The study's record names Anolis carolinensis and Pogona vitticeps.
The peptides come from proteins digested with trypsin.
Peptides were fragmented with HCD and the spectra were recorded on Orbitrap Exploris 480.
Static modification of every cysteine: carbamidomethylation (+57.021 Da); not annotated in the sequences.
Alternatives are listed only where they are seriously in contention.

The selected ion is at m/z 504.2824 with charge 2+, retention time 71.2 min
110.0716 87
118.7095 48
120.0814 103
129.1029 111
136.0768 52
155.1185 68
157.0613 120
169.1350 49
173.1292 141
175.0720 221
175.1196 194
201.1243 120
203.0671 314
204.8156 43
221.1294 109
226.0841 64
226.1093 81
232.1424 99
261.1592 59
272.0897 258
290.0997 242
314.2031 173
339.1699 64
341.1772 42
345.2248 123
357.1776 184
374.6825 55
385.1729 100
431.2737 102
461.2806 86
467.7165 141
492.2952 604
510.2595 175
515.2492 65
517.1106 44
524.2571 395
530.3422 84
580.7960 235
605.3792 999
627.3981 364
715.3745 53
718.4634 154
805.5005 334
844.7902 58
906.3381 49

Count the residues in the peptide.
Length: 9 residues.

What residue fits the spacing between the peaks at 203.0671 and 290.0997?
Subtraction gives 87.0326, which matches the residue mass of serine (S) (87.0320).

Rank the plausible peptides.
SDSILFIGR
Posterior probability: 99%

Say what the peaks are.
y1 +R (175.12), y2 +G (232.14), y3 +I (345.22), y4 +F (492.30), y5 +L (605.38), y6 +I (718.46), y7 +S (805.50), b2 +SD (203.07), b3 +S (290.10), b3-H2O (272.09), b4-H2O (385.17), a2 (175.07), internal SI-CO (173.13), internal SI (201.12), internal LF (261.16), internal SILF (461.28), imm(F) (120.08)

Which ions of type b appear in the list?
b2 and b3.

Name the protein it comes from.
Serpin H1 (SERPINH1, A0ABM5FVX0, Pogona vitticeps), residues 396 to 404.